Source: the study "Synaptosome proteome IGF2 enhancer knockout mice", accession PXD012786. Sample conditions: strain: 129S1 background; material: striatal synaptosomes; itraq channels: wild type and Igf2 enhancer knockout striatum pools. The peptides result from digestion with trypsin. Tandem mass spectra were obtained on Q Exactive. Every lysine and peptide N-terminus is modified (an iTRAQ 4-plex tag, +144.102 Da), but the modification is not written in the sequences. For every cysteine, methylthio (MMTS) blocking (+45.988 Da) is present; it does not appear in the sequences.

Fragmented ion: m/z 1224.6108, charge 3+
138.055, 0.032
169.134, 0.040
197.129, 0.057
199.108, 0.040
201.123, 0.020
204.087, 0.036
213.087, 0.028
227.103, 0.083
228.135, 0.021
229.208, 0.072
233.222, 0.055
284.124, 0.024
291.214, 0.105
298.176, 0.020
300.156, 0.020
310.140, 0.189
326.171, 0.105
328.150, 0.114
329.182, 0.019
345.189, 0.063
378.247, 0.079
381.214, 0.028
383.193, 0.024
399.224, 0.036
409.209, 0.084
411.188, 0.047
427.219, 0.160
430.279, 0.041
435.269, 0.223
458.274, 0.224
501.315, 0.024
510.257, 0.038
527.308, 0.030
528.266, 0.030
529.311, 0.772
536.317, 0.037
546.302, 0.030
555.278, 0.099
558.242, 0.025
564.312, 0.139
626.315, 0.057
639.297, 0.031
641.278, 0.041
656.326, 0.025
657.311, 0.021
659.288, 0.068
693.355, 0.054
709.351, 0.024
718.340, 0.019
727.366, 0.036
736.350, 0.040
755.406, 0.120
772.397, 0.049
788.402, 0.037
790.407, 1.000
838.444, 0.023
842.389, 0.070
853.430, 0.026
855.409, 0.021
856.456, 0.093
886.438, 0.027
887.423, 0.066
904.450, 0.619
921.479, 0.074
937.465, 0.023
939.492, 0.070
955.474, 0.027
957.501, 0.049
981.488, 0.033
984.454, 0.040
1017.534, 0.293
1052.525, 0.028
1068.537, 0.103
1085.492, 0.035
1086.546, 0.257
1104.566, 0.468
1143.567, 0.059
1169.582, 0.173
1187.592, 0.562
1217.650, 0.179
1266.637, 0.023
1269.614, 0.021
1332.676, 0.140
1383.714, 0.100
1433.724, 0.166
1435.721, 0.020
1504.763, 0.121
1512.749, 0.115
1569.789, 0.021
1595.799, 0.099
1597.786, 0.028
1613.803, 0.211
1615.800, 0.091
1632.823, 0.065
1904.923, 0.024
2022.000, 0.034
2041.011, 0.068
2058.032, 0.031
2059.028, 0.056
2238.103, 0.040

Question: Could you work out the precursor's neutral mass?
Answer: Mass (neutral) 3670.811 Da, computed as (m/z − 1.00728) × 3.

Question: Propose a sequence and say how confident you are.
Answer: AELAPETTETPVETPETVQATDLSLNPEEGSK (almost certain, 99%)

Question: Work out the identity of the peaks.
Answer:
- y(1), 291.214
- y(2), 378.247
- y(3), 435.269
- y(4), 564.312
- y(5), 693.355
- y(6), 790.407
- y(7), 904.450
- y(8), 1017.534
- y(9), 1104.566
- y(10), 1217.650
- y(11), 1332.676
- y(12), 1433.724
- y(13), 1504.763
- y(14), 1632.823
- y(17)^2, 981.488
- y(18), 2059.028
- b(2), 345.189
- b(3), 458.274
- b(4), 529.311
- b(6), 755.406
- b(7), 856.456
- b(8), 957.501
- b(9), 1086.546
- b(10), 1187.592
- b(12), 1383.714
- b(13), 1512.749
- b(14), 1613.803
- y(4)-18, 546.302
- y(6)-18, 772.397
- y(7)-18, 886.438
- y(7)-17, 887.423
- y(14)-17, 1615.800
- y(18)-18, 2041.011
- b(7)-18, 838.444
- b(8)-18, 939.492
- b(9)-18, 1068.537
- b(10)-18, 1169.582
- b(11)-18, 1266.637
- b(14)-18, 1595.799
- b(18)-18, 2022.000
- a(3), 430.279
- a(4), 501.315
- internal PV-28, 169.134
- internal PV, 197.129
- internal TP, 199.108
- internal TV, 201.123
- internal PE, 227.103
- internal VQ, 228.135
- internal TPV, 298.176
- internal PET-18, 310.140
- internal PVE, 326.171
- internal PET, 328.150
- internal TVQ, 329.182
- internal ETPV, 427.219
- internal PETVQ, 555.278
- internal PETTE, 558.242
- internal PETVQA, 626.315
- internal PETTET, 659.288

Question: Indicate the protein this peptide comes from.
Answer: Proline-rich transmembrane protein 2 (Prrt2, E9PUL5), residues 65 to 96.

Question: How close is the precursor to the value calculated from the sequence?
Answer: Since the calculated m/z is 1224.6137, the error works out to -2.4 ppm.